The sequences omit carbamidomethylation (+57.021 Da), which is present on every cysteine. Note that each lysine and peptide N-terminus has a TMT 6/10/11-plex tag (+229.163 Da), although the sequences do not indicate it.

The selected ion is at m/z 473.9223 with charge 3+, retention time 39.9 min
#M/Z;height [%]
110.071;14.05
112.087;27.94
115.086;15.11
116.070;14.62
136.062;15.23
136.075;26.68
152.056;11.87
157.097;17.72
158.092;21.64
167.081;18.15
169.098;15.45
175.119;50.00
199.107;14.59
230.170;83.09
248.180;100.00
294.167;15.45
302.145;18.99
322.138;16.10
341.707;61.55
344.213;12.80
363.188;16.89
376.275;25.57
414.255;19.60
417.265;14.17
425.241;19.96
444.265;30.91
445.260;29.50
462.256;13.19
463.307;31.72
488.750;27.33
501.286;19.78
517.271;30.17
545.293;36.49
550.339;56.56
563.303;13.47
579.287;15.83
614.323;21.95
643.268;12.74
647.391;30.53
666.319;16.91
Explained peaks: imm R-NH3 (112.087); imm Y (136.075); y1-NH3 (158.092); y1 (175.119); cleaved tag (230.170); b2 (444.265); y9 2+ (488.750); b3 (501.286); y5 (579.287); b10-H2O 2+ (614.323); y6 (666.319)
Sequences that fit: {"VDGPRSPSYGR": "99%"}
Elemental formula: C58[13C]4H99N18[15N]O19 | Precursor error: -1.3 ppm | Matched intensity: 32% | Bonds covered: 5 of 10 | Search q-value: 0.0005 | From protein: Serine/arginine-rich splicing factor 1 (SRSF1, Q07955) | Residues: 194-204 | Observed mass: 1418.745 Da

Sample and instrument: The analysed material came from Homo sapiens. The study asks how pancreatic cancer cells adapt to pharmacologic inhibition of the amino acid transporter LAT1. MIA PaCa-2 cells were treated with the LAT1 inhibitor JPH203, and a second experiment combined it with the AKT inhibitor MK-2206. Each experiment is one TMT-multiplexed set: the phosphoproteomics set was enriched by IMAC and run as several fractions, and the combination set was run as two runs. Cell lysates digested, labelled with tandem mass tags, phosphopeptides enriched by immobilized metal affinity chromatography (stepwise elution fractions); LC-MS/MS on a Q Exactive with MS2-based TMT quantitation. Protease: trypsin. The instrument in this experiment was Q Exactive.